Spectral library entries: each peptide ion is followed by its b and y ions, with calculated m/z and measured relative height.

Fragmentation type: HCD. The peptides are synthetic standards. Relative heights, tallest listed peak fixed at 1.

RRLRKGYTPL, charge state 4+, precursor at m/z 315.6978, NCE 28
157.11  0.005 b2²⁺
229.15  0.025 y2
256.51  0.009 b6³⁺
291.70  0.006 b4²⁺
310.86  0.035 b7³⁺
330.20  0.192 y3
344.55  1.000 b8³⁺
355.75  0.004 b5²⁺
376.90  0.016 b9³⁺
384.26  0.023 b6²⁺
465.79  0.026 b7²⁺

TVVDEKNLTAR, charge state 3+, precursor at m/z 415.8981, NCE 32
175.12  0.208 y1
201.12  0.282 b2
246.16  0.112 y2
347.20  0.330 y3
351.72  0.175 y6²⁺
415.22  0.008 b4
416.24  0.170 y7²⁺
450.25  0.009 b8²⁺
460.29  0.390 y4
473.75  0.407 y8²⁺
523.29  0.300 y9²⁺
572.82  0.028 y10²⁺
574.33  1.000 y5
702.43  0.316 y6
831.47  0.205 y7
946.50  0.247 y8
1045.56  0.008 y9

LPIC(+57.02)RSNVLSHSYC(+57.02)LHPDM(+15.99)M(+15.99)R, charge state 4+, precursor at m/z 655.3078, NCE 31
175.12  0.191 y1
211.14  0.529 b2
322.15  0.044 y2
324.23  0.048 b3
341.14  0.472 y5²⁺
409.67  0.119 y6²⁺
421.22  0.218 b7²⁺
469.19  0.172 y3
470.76  0.473 b8²⁺
493.54  0.159 y11³⁺
522.55  0.155 y12³⁺
527.30  0.132 b9²⁺
560.24  0.056 y13³⁺
563.27  0.102 b14³⁺
570.81  0.054 b10²⁺
584.22  0.054 y4
646.65  0.109 b16³⁺
671.27  0.327 y10²⁺
681.27  1.000 y5
682.86  0.121 b12²⁺
717.35  0.097 b18³⁺
739.80  0.247 y11²⁺
764.39  0.102 b13²⁺
765.67  0.194 y18³⁺
783.32  0.465 y12²⁺
803.36  0.342 y19³⁺
815.37  0.263 b20³⁺
818.33  0.140 y6
835.71  0.396 y20³⁺
839.86  0.146 y13²⁺
841.43  0.211 b7
844.41  0.521 b14²⁺
900.95  0.198 b15²⁺
931.41  0.060 y7
940.50  0.404 b8
969.48  0.166 b16²⁺
1053.59  0.134 b9
1140.62  0.146 b10
1254.51  0.048 y9

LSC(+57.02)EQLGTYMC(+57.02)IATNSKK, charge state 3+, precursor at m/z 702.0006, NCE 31
147.11  0.806 y1
201.12  0.779 b2
275.21  0.080 y2
362.24  0.088 y3
476.28  0.194 y4
490.20  0.089 b4
526.77  0.098 y9²⁺
577.33  0.426 y5
608.30  0.130 y10²⁺
618.26  0.142 b5
648.37  0.933 y6
658.82  0.157 y11²⁺
687.33  0.440 y12²⁺
731.34  0.078 b6
743.87  0.247 y13²⁺
761.45  0.510 y7
807.90  0.269 y14²⁺
872.42  0.329 y15²⁺
921.48  1.000 y8
952.44  0.279 y16²⁺
995.96  0.330 y17²⁺
1052.52  0.493 y9
1215.59  0.228 y10
1316.63  0.126 y11
1373.66  0.352 y12
1486.74  0.091 y13

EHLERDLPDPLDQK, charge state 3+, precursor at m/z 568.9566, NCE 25
147.11  0.136 y1
267.11  0.386 b2
275.17  0.516 y2
300.67  0.107 y5²⁺
380.19  0.099 b3
390.20  0.066 y3
390.69  0.138 b6²⁺
406.71  0.475 y7²⁺
447.23  0.322 b7²⁺
495.75  0.029 b8²⁺
503.28  0.032 y4
509.24  0.009 b4
553.27  0.487 b9²⁺
598.82  0.067 y10²⁺
600.34  1.000 y5
601.79  0.070 b10²⁺
658.34  0.041 b11²⁺
663.34  0.267 y11²⁺
715.36  0.149 y6
715.85  0.512 b12²⁺
719.88  0.799 y12²⁺
779.88  0.066 b13²⁺
780.36  0.065 b6
812.41  0.442 y7
893.45  0.194 b7
925.50  0.030 y8
990.50  0.008 b8
1040.53  0.008 y9
1105.53  0.106 b9

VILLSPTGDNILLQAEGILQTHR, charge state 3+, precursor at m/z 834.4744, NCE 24
175.12  0.011 y1
213.16  0.189 b2
312.18  0.004 y2
326.24  0.258 b3
412.74  0.002 y7²⁺
413.23  0.010 y3
439.33  0.073 b4
526.36  0.082 b5
541.28  0.013 y4
654.37  0.021 y5
767.45  0.003 y6
803.46  0.018 y14²⁺
824.47  0.026 y7
860.97  0.004 y15²⁺
889.48  0.034 y16²⁺
940.01  0.028 y17²⁺
953.52  0.019 y8
988.53  1.000 y18²⁺
1024.55  0.027 y9
1032.05  0.849 y19²⁺
1088.59  0.321 y20²⁺
1145.13  0.246 y21²⁺
1152.61  0.029 y10
1236.72  0.003 b12
1265.70  0.020 y11
1378.78  0.020 y12

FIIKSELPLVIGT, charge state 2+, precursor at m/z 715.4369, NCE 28
120.07  0.051 y1
177.09  0.083 y2
261.16  0.208 b2
290.17  0.277 y3
374.24  0.051 b3
389.24  0.049 y4
416.25  0.019 b7²⁺
464.78  0.720 b8²⁺
502.34  0.022 b4
521.32  0.457 b9²⁺
570.85  0.532 b10²⁺
585.36  0.012 y11²⁺
589.37  0.022 b5
599.38  0.193 y6
627.40  0.063 b11²⁺
641.90  0.007 y12²⁺
655.91  0.024 b12²⁺
712.46  0.027 y7
718.41  0.070 b6
831.50  0.449 b7
928.53  0.029 y9
928.55  0.029 b8
1041.63  0.769 b9
1056.63  0.020 y10
1140.70  1.000 b10
1169.71  0.029 y11
1253.79  0.099 b11

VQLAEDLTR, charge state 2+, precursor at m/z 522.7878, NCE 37
175.12  0.140 y1
228.13  0.538 b2
276.17  0.051 y2
341.22  0.051 b3
352.68  0.004 y6²⁺
389.25  0.313 y3
412.26  0.005 b4
504.28  0.211 y4
633.32  0.195 y5
704.36  0.560 y6
817.44  1.000 y7
945.50  0.046 y8

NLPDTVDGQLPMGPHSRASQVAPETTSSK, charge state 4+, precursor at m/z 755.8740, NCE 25
147.11  0.047 y1
228.13  0.236 b2
234.14  0.036 y2
321.18  0.033 y3
523.27  0.041 y5
640.33  0.028 b6
652.31  0.052 y6
656.66  0.300 y19³⁺
658.65  0.040 b19³⁺
694.35  0.085 y20³⁺
724.87  0.050 y14²⁺
749.37  0.280 y7
756.05  0.714 y22³⁺
794.39  0.222 y23³⁺
820.40  0.078 y8
827.41  0.091 y24³⁺
841.93  0.084 y16²⁺
861.09  0.135 y25³⁺
870.44  0.150 y17²⁺
899.44  0.085 y26³⁺
931.79  0.804 y27³⁺
935.96  0.062 y18²⁺
940.44  0.051 b9
984.48  1.000 y19²⁺
987.48  0.054 b19²⁺
1041.03  0.145 y20²⁺
1133.57  0.102 y22²⁺
1134.56  0.084 y11
1191.08  0.114 y23²⁺
1205.60  0.034 y12

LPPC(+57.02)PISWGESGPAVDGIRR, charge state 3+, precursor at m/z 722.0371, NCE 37
175.12  0.631 y1
211.14  0.478 b2
468.23  0.075 b4
501.33  0.458 y4
514.29  0.073 y10²⁺
607.32  0.164 y12²⁺
678.36  0.135 b6
700.36  0.161 y13²⁺
715.42  0.081 y6
743.87  0.391 y14²⁺
800.42  0.169 y15²⁺
848.94  1.000 y16²⁺
928.96  0.160 y17²⁺
977.48  0.504 y18²⁺

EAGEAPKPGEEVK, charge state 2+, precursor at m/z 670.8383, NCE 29
147.11  0.254 y1
201.09  0.123 b2
246.18  0.345 y2
258.11  0.313 b3
375.22  0.061 y3
387.15  0.150 b4
393.72  0.011 y7²⁺
442.25  0.101 y8²⁺
458.19  0.082 b5
477.77  0.163 y9²⁺
504.27  0.008 y4
542.29  0.050 y10²⁺
548.25  0.041 b11²⁺
555.24  0.010 b6
561.29  0.018 y5
570.80  0.366 y11²⁺
597.79  0.007 b12²⁺
606.32  0.240 y12²⁺
658.34  0.644 y6
683.34  0.042 b7
786.44  0.067 y7
883.49  1.000 y8
954.53  0.357 y9
966.45  0.056 b10
1083.57  0.038 y10
1095.50  0.251 b11
1140.59  0.139 y11
1194.56  0.130 b12
1211.63  0.010 y12

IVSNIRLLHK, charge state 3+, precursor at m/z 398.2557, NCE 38
147.11  1.000 y1
213.16  0.199 b2
284.17  0.767 y2
342.21  0.029 b6²⁺
397.26  0.123 y3
414.23  0.075 b4
447.29  0.040 y7²⁺
490.80  0.282 y8²⁺
510.34  0.085 y4
540.34  0.138 y9²⁺
666.44  0.162 y5
683.42  0.541 b6
779.53  0.141 y6
796.50  0.640 b7
893.57  0.191 y7
980.60  0.407 y8

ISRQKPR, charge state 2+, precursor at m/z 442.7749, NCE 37
175.12  1.000 y1
201.12  0.133 b2
272.17  0.355 y2
355.72  0.080 b6²⁺
357.22  0.301 b3
386.23  0.238 y6²⁺
400.27  0.232 y3
528.33  0.392 y4
613.38  0.454 b5
710.43  0.115 b6